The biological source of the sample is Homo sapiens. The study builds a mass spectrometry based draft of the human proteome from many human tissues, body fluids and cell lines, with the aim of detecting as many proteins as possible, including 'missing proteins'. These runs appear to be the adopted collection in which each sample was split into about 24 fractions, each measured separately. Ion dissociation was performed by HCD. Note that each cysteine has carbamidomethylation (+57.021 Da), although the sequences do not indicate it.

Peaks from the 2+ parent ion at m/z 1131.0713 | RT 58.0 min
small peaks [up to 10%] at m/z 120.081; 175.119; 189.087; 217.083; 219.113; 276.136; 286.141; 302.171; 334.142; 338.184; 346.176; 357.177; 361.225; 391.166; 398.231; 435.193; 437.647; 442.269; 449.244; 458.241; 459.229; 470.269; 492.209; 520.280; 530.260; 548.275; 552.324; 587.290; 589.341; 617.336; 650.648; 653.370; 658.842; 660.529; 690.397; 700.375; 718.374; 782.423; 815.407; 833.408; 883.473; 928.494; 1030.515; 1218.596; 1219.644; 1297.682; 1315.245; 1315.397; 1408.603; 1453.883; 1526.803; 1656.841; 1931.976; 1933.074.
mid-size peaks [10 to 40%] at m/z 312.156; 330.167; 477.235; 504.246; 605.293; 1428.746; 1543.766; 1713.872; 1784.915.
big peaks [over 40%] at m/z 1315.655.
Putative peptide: DTIFAGLDLPSTFTETTLYR [99%]
Elemental formula: C103H157N23O34
Calculated mass: 2260.1263 Da
Mass error: +0.8 ppm
Cleavages seen: 14 of 19
Organism: Homo sapiens
Observed mass: 2260.128 Da
Assignments:
1315.66 → y11
1713.87 → y15
1543.77 → y13
330.17 → b3
312.16 → b3-H2O
1428.75 → y12
1784.92 → y16
477.24 → b4
605.29 → b6
217.08 → b2
548.28 → b5
1656.84 → y14
357.18 → internal AGLD
286.14 → internal GLD
1931.98 → y17
587.29 → b6-H2O
1218.60 → y10
1030.52 → y8
718.37 → b7
833.41 → b8
530.26 → b5-H2O
815.41 → b8-H2O
175.12 → y1
120.08 → imm F
653.37 → y5
276.14 → internal FAG
520.28 → a5
459.23 → b4-H2O
338.18 → y2
928.49 → b9-H2O
700.38 → b7-H2O
302.17 → a3
219.11 → internal FA
552.32 → y4
189.09 → a2
449.24 → a4